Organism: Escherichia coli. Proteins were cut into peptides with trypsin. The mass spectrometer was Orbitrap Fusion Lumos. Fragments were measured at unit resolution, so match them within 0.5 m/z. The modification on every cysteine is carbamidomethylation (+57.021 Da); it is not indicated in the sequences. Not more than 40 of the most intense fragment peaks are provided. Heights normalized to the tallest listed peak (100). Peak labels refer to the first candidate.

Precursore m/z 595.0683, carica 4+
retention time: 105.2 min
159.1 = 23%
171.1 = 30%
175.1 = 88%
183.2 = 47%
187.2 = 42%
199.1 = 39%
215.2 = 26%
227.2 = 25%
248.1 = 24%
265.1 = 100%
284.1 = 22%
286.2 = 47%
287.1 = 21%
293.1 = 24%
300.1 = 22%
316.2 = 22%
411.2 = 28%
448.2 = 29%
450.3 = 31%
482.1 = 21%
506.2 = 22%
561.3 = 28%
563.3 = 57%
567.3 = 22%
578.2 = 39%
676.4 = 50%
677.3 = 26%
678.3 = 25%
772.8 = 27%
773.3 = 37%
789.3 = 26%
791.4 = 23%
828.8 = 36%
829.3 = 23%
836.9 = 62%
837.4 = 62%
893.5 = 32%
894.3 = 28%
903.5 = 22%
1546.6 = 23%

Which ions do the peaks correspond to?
{"y1": 175.1, "y3": 450.3, "y4": 563.3, "y5": 676.4, "y6": 789.3, "y7": 903.5, "y13++": 773.3, "y14++": 836.9, "y15++": 893.5, "b2": 293.1, "y2-NH3": 286.2, "a2": 265.1, "y5 isotope": 677.3}

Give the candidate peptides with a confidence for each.
#1 YEGEIIQSDRPGENILLFKR, probability 99%